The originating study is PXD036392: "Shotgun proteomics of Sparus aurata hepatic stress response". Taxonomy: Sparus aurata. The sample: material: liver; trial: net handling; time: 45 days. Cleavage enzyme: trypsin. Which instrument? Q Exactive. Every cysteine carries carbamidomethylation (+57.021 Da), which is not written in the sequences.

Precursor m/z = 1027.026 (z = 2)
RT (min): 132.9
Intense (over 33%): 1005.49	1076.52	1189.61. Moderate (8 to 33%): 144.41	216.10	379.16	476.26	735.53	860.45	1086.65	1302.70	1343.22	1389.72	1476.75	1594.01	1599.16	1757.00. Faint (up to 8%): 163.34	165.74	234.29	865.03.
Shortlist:
#1 VVSQYSSLLAPMSVDAVMR (confidence 0.90)
Modifications: none
Monoisotopic mass: 2052.0384 Da
Backbone bonds with an ion: 7 of 18
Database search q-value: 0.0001
Taxon: Sparus aurata
Neutral mass: 2052.037 Da
Residues the ladder does not order: V1-Y5, P11-D15, A16-R19
Identified fragments: {"y9": 1005.49, "y10": 1076.52, "y11": 1189.61, "y14": 1476.75, "y4": 476.26, "int. SQ": 216.10, "y13": 1389.72, "y12": 1302.70, "int. SQY": 379.16}